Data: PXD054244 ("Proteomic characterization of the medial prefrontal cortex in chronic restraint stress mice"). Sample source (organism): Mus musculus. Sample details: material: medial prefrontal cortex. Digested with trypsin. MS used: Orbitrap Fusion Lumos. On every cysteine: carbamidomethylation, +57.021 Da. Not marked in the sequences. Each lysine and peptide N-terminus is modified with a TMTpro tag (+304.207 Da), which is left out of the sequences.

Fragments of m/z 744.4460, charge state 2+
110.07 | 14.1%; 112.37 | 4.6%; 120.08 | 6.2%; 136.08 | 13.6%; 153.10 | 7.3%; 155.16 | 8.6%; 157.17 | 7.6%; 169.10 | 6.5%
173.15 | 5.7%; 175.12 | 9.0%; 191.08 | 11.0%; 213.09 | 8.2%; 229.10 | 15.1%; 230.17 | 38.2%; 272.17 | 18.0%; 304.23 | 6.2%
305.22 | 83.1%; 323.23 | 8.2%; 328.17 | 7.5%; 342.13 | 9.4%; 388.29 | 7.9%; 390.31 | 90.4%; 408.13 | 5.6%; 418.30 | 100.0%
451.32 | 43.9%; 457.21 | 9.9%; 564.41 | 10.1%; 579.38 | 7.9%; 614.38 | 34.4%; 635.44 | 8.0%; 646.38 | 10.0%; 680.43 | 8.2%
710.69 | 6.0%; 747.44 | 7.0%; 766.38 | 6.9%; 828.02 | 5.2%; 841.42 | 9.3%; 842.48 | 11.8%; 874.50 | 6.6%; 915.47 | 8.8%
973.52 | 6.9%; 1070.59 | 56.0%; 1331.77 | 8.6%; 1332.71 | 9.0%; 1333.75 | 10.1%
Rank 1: IPMVEYK (very likely)
Elemental formula: C57[13C]14H116N10[15N]4O17S
Calculated mass: 1486.8715 Da
Mass error: +4.0 ppm
Intensity explained: 63%
Bonds covered: 5 of 6
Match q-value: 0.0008
Protein match: Signal-induced proliferation-associated 1-like protein 2 (Sipa1l2, Q80TE4)
Measured neutral mass: 1486.877 Da
Residues the ladder does not order: V4-E5
Ions assigned:
b1: 418.30
a1: 390.31
tag ion: 305.22
y6: 1070.59
y1: 451.32
y2: 614.38
internal-PM: 229.10
imm. Y: 136.08
y4: 842.48
b3: 646.38
internal-PMVE: 457.21
internal-PMV: 328.17
y5: 973.52
b5: 874.50